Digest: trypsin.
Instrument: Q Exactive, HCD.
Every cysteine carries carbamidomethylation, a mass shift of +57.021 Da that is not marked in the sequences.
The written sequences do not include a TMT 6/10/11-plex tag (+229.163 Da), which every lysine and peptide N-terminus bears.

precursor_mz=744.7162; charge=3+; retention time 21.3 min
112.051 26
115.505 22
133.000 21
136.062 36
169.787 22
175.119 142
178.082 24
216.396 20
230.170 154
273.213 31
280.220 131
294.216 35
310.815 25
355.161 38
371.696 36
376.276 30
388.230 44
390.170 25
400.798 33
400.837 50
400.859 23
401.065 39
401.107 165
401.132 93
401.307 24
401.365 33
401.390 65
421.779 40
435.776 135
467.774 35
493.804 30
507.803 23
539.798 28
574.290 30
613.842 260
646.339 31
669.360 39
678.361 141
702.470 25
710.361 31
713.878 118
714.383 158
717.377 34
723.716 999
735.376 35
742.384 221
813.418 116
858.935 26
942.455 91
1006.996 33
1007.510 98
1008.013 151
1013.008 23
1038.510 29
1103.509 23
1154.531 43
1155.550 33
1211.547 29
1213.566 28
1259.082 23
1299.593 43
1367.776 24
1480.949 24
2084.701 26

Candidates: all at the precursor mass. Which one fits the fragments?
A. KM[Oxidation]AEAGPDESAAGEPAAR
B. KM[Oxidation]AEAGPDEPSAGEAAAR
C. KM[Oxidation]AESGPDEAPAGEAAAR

(C)

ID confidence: confident
Assigned peaks: 175.119 (y1), 230.170 (whole tag), 294.216 (b1(2+)), 371.696 (y8(2+)), 388.230 (y4), 467.774 (b4(2+)), 539.798 (b6(2+)), 574.290 (y6), 710.361 (b9(2+)), 742.384 (y8), 813.418 (y9), 942.455 (y10), 1154.531 (y12), 1211.547 (y13)